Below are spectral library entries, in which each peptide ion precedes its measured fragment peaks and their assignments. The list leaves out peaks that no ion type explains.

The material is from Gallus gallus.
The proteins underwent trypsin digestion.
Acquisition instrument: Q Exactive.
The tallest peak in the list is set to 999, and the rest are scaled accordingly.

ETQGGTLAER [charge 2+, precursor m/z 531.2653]
703.374(999) = y7,
175.119(486) = y1,
101.072(361) = imm. Q,
407.214(339) = y8-H2O++,
375.198(335) = y3,
831.431(270) = y8,
814.407(241) = y8-NH3,
488.280(237) = y4,
646.352(221) = y6,
213.089(184) = b2-H2O,
589.331(144) = y5,
304.159(132) = y2,
102.055(127) = a1,
685.362(120) = y7-H2O,
203.100(107) = a2,
341.145(88) = b3-H2O
Est. probability: 0.99

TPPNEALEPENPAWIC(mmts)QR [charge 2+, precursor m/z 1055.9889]
1259.566(999) = y10,
1005.464(594) = y17++,
171.113(317) = a2,
1912.864(316) = y16,
1388.609(296) = y11,
1501.689(219) = y12,
919.429(187) = y7,
1572.736(170) = y13,
199.108(157) = b2,
751.357(153) = y12++,
438.198(134) = int PPNE,
852.410(129) = b8,
341.148(103) = int PNE,
452.174(101) = y3,
509.237(99) = int PPNEA,
723.368(91) = b7,
834.396(90) = b8-H2O,
565.259(87) = y4,
412.183(82) = int PNEA,
610.283(77) = b6,
622.321(71) = int PPNEAL,
592.272(67) = b6-H2O,
996.453(67) = y17-H2O++,
705.358(65) = b7-H2O,
539.244(56) = b5,
654.311(43) = int PNEALE,
309.155(41) = int PPN,
410.203(40) = b4,
956.930(40) = y16++
Est. probability: 0.99

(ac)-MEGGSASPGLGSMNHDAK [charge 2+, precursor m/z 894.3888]
1126.532(999) = y11,
417.144(294) = b4,
859.371(283) = y8,
1213.572(265) = y12,
486.165(248) = b5-H2O,
360.120(248) = b3,
557.204(224) = b6-H2O,
563.772(223) = y11++,
303.106(218) = b2,
1029.480(207) = y10,
174.061(190) = b1,
129.102(166) = y1-H2O,
504.176(148) = b5,
1108.516(128) = y11-H2O,
607.288(124) = y12++,
218.150(122) = y2,
244.093(122) = int EGG,
1284.609(109) = y13,
147.113(101) = y1,
470.233(95) = y4,
110.072(92) = imm. H,
584.279(77) = y5,
331.126(76) = int EGGS,
972.443(75) = y9,
155.082(59) = int PG,
159.077(58) = int SA
Est. probability: 0.99